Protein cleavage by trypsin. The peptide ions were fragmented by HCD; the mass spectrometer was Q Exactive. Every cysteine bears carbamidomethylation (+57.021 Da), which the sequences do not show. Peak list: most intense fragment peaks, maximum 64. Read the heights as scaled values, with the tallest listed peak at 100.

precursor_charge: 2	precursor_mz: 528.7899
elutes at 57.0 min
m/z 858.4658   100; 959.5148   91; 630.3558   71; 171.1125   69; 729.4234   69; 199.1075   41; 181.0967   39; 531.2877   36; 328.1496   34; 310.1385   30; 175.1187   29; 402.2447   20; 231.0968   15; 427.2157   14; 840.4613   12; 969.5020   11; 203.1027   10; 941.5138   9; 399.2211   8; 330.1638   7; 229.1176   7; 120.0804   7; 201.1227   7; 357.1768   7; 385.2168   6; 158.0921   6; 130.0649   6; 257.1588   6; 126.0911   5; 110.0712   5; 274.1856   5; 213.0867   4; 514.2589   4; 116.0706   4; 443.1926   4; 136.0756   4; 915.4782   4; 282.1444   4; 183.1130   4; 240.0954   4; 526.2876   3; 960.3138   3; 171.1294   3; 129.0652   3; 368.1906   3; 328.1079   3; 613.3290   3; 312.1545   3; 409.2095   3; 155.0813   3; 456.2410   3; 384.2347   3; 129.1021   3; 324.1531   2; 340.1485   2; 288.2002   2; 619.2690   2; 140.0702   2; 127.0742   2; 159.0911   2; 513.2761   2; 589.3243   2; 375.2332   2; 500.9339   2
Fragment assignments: 175.1187 is y1 | 274.1856 is y2 | 402.2447 is y3 | 531.2877 is y4 | 630.3558 is y5 | 729.4234 is y6 | 858.4658 is y7 | 959.5148 is y8 | 199.1075 is b2 | 328.1496 is b3 | 427.2157 is b4 | 526.2876 is b5 | 158.0921 is y1-NH3 | 257.1588 is y2-NH3 | 384.2347 is y3-H2O | 385.2168 is y3-NH3 | 513.2761 is y4-H2O | 514.2589 is y4-NH3 | 613.3290 is y5-NH3 | 840.4613 is y7-H2O | 181.0967 is b2-H2O | 310.1385 is b3-H2O | 409.2095 is b4-H2O | 171.1125 is a2 | 399.2211 is a4 | 201.1227 is internal EV-CO | 203.1027 is internal TE-CO | 213.0867 is internal TE-H2O | 229.1176 is internal EV | 231.0968 is internal TE | 312.1545 is internal TEV-H2O | 330.1638 is internal TEV | 357.1768 is internal VEQ | 456.2410 is internal VVEQ
First choice: PTEVVEQVR
How sure: 99%
Formula: C45H77N13O16
Mass error: +3.9 ppm
Share of listed intensity explained: 87%
Bonds covered: 8 of 8
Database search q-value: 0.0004
Neutral mass: 1055.565 Da